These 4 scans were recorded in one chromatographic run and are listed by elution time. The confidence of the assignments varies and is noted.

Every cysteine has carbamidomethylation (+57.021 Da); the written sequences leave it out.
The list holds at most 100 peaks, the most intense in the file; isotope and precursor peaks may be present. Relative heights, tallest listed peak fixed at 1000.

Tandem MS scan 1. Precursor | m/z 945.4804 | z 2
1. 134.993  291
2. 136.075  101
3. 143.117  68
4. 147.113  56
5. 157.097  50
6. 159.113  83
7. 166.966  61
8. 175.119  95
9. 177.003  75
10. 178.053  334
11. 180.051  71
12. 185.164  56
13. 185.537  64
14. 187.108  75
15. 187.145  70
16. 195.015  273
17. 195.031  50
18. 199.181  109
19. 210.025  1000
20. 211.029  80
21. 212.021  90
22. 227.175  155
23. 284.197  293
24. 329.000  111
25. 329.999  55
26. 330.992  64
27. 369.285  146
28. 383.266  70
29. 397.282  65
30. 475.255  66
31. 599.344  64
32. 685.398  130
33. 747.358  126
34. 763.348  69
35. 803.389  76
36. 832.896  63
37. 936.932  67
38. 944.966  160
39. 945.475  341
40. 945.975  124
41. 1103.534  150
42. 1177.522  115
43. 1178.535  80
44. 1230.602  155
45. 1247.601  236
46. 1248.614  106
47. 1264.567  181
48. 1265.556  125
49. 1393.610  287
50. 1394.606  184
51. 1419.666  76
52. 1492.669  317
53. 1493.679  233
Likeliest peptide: ILGIVESGDIEEDESKR with an M+1 precursor
Chance of being right: 99%
Molecular formula: C79H133N21O32
Observed mass: 1888.946 Da (M+1 peak)
Peak identities:
  175.119 y1
  199.181 a2
  227.175 b2
  284.197 b3
  369.285 a4
  383.266 internal LGIV
  397.282 b4
  763.348 y6
  803.389 y14++
  1177.522 y10
  1178.535 y10 M+1
  1264.567 y11
  1393.610 y12
  1394.606 y12 M+1
  1492.669 y13
  1493.679 y13 M+1

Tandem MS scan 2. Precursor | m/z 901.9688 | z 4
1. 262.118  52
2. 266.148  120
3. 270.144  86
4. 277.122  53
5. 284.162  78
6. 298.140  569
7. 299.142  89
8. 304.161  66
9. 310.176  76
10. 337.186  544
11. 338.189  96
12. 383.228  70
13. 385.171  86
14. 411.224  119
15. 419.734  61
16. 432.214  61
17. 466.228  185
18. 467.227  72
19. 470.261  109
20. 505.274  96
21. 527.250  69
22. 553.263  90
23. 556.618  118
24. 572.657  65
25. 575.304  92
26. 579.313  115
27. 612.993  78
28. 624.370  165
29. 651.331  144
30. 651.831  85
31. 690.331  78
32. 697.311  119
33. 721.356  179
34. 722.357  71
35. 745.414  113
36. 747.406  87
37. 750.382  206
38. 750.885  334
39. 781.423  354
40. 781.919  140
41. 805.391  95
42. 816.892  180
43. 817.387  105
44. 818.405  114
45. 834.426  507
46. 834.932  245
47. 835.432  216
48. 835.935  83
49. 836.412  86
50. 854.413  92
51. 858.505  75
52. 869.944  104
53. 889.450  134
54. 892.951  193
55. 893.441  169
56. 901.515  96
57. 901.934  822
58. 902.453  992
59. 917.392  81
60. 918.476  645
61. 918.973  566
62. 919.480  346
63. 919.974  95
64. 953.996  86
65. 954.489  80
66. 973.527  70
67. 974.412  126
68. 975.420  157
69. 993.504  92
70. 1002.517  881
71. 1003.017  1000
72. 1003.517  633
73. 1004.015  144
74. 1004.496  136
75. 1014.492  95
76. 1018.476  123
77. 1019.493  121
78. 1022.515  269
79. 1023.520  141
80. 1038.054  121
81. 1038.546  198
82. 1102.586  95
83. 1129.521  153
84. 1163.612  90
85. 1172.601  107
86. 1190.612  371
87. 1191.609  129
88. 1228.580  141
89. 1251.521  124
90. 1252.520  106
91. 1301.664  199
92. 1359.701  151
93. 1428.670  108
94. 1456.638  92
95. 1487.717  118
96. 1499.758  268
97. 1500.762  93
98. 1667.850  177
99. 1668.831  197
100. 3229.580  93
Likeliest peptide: VTTPAPADTPAPAPAEIPAPAPAPTPADVTKDVAEEK with an M+1 precursor
Chance of being right: 90%
Molecular formula: C160H255N39O55
Observed mass: 3603.846 Da (M+1 peak)
Peak identities:
  266.148 internal PAP
  270.144 internal TPA
  284.162 b3-H2O
  298.140 internal PAE
  299.142 internal PAE M+1
  337.186 internal PAPA
  338.189 internal PAPA M+1
  385.171 internal PADT
  411.224 internal PAEI
  466.228 internal PAPAE
  470.261 b5
  505.274 internal PAPAPA
  553.263 internal PAPADT
  556.618 y16+++
  575.304 y5
  579.313 internal PAPAEI
  651.331 y12++
  651.831 y12++ M+1
  690.331 y6
  750.382 y14++
  750.885 y14++ M+1
  834.426 y16++
  834.932 y16++ M+1
  835.432 y16++ M+2
  835.935 y16++ M+3
  836.412 b9-H2O
  854.413 b9
  869.944 y17++
  918.476 y18++
  918.973 y18++ M+1
  919.480 y18++ M+2
  919.974 y18++ M+3
  953.996 y19++
  993.504 y20-H2O++
  1002.517 y20++
  1003.017 y20++ M+1
  1003.517 y20++ M+2
  1004.015 y20++ M+3
  1004.496 b11-H2O
  1022.515 b11
  1023.520 b11 M+1
  1172.601 b13-H2O
  1190.612 b13
  1191.609 b13 M+1
  1301.664 y12
  1487.717 b16
  1499.758 y14
  1500.762 y14 M+1
  1667.850 y16

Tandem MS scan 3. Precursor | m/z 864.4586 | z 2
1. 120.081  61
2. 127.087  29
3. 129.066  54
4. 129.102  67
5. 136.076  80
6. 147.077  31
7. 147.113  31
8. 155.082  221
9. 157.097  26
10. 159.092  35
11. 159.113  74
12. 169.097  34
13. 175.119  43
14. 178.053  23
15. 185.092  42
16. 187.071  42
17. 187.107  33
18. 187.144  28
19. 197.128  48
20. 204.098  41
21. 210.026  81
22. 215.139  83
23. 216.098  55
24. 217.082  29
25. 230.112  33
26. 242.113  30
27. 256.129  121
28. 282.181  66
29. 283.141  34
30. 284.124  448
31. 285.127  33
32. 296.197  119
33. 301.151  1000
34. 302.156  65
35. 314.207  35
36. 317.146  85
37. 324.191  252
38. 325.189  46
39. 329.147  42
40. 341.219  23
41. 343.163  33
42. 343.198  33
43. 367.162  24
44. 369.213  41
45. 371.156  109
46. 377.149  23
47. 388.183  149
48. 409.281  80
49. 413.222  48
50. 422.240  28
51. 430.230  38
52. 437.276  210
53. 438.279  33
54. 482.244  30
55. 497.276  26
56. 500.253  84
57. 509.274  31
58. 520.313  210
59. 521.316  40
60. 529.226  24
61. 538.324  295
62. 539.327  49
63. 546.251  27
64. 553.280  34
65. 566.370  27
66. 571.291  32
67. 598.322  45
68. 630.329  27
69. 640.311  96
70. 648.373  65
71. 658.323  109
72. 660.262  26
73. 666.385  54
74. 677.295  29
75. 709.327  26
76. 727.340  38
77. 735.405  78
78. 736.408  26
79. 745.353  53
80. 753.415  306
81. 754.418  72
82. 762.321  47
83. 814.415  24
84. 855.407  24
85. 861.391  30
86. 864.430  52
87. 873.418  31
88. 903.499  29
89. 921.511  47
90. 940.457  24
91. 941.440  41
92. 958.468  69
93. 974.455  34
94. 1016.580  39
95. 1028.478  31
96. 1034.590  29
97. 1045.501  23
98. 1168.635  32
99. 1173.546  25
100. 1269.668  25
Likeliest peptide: QIVLTQSPAIMSASPGQ
Chance of being right: 99%
Molecular formula: C74H126N20O25S
Mass error: +5.9 ppm
Observed mass: 1726.903 Da
Peak identities:
  127.087 internal PG-CO
  129.066 y1-H2O
  147.077 y1
  155.082 internal PG
  157.097 internal SP-CO
  169.097 internal PA
  185.092 internal SP
  187.071 y2-NH3
  187.144 internal LT-CO
  197.128 internal LT-H2O
  204.098 y2
  215.139 internal LT
  216.098 internal QS
  230.112 internal TQ
  242.113 internal SPG
  256.129 internal SPA
  282.181 internal PAI
  283.141 y3-H2O
  284.124 y3-NH3
  285.127 y3-NH3 M+1
  296.197 internal VLT-H2O
  301.151 y3
  302.156 y3 M+1
  314.207 internal VLT
  317.146 internal TQS
  324.191 b3-NH3
  325.189 internal LTQ-H2O
  341.219 b3
  343.163 internal SASP
  343.198 internal LTQ
  369.213 internal SPAI
  371.156 y4-NH3
  377.149 internal MSAS
  388.183 y4
  413.222 internal PAIM
  430.230 internal LTQS
  437.276 b4-NH3
  438.279 b4-NH3 M+1
  500.253 internal PAIMS
  529.226 y6-NH3
  538.324 b5-NH3
  539.327 b5-NH3 M+1
  546.251 y6
  571.291 internal PAIMSA
  660.262 y7-NH3
  666.385 b6-NH3
  677.295 y7
  753.415 b7-NH3
  754.418 b7-NH3 M+1
  921.511 b9-NH3
  940.457 y10-H2O
  941.440 y10-NH3
  958.468 y10
  1028.478 y11-NH3
  1034.590 b10-NH3
  1045.501 y11

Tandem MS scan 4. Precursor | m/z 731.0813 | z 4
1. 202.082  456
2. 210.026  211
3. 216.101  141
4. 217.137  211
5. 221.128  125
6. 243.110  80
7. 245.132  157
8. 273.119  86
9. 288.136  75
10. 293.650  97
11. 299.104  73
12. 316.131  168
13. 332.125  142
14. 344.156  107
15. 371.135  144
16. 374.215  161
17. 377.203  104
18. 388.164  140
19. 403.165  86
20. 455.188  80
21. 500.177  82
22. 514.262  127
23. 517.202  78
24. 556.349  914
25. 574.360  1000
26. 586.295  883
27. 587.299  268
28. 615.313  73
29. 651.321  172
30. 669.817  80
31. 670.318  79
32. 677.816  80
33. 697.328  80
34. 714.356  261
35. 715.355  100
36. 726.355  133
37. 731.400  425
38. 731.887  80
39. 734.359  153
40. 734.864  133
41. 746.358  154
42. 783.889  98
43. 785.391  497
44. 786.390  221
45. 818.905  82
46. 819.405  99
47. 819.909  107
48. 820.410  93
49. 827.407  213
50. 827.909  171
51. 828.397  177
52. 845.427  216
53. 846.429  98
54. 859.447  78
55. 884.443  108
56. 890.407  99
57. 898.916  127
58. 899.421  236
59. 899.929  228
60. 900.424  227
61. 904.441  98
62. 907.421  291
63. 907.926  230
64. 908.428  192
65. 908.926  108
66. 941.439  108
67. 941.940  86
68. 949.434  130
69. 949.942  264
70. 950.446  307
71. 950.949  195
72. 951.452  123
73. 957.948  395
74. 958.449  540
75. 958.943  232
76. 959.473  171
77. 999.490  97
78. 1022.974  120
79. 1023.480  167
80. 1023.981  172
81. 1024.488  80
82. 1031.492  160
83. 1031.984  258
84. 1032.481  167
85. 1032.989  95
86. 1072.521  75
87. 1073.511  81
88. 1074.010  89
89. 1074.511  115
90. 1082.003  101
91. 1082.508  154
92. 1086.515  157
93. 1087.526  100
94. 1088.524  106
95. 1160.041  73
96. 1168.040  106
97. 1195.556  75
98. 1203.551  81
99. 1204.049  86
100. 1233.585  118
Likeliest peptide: SNWEAGNTFTCSVLHEGLH(ox)NHHTEK
Chance of being right: 70%
Observed mass: 2920.296 Da
Peak identities:
  202.082 b2
  243.110 internal AGN
  273.119 internal GNT
  344.156 internal AGNT
  371.135 b3-NH3
  377.203 y3
  388.164 b3
  500.177 b4-NH3
  514.262 y4
  517.202 b4
  651.321 y5
  677.816 y11++
  734.359 y12++
  734.864 y12++ M+1
  783.889 y13++
  827.407 y14++
  827.909 y14++ M+1
  898.916 y15-NH3++
  899.421 y15-NH3++ M+1
  899.929 y15-NH3++ M+2
  900.424 y15-NH3++ M+3
  907.421 y15++
  907.926 y15++ M+1
  908.428 y15++ M+2
  908.926 y15++ M+3
  949.434 y16-NH3++
  949.942 y16-NH3++ M+1
  950.446 y16-NH3++ M+2
  950.949 y16-NH3++ M+3
  957.948 y16++
  958.449 y16++ M+1
  958.943 y16++ M+2
  1022.974 y17-NH3++
  1023.480 y17-NH3++ M+1
  1023.981 y17-NH3++ M+2
  1024.488 y17-NH3++ M+3
  1031.492 y8
  1082.003 y18++
  1082.508 y18++ M+1
  1088.524 y9

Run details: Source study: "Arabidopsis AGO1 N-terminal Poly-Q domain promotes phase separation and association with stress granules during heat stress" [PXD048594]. Sample organism: Arabidopsis thaliana. Sample conditions: material: seedlings, GFP immunoprecipitate. Protease used: trypsin. The mass spectrometer was Q Exactive Plus.